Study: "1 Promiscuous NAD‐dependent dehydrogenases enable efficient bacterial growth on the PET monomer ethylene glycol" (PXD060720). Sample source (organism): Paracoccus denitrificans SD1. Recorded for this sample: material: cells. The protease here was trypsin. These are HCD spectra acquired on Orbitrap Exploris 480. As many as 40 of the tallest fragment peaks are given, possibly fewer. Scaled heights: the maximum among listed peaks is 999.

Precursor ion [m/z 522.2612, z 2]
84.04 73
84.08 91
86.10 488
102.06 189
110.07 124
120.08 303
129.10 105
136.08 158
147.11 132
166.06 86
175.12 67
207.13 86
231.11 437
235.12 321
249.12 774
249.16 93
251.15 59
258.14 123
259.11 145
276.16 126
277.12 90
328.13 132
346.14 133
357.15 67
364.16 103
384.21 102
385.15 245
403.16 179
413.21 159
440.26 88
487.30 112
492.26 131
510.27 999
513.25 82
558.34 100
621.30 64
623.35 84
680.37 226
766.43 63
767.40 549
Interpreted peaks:
  84.04 imm(E-H2O)
  84.08 imm(K-NH3)
  86.10 imm(L/I)
  102.06 a(1)
  110.07 imm(H)
  120.08 imm(F)
  129.10 y(1)-H2O
  147.11 y(1)
  207.13 internal-PH-CO
  235.12 internal-PH
  249.12 a(2)
  258.14 y(2)-H2O
  259.11 b(2)-H2O
  276.16 y(2)
  277.12 b(2)
  346.14 b(3)-H2O
  364.16 internal-PHE
  384.21 y(7) 2+
  403.16 b(4)-H2O
  413.21 y(3)
  492.26 y(4)-H2O
  510.27 y(4)
  513.25 precursor-H2O 2+
  623.35 y(5)
  680.37 y(6)
  767.40 y(7)
Suggested sequence: EFSGLPHEK [firm]
Chemical formula: C47H70N12O15
Calculated mass: 1042.5084 Da
Error: -0.5 ppm
Matched intensity: 77%
Backbone bonds with an ion: 7 of 8
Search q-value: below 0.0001
Protein's organism: Paracoccus denitrificans
Observed mass: 1042.508 Da
Residues whose order the peaks leave open: E1-F2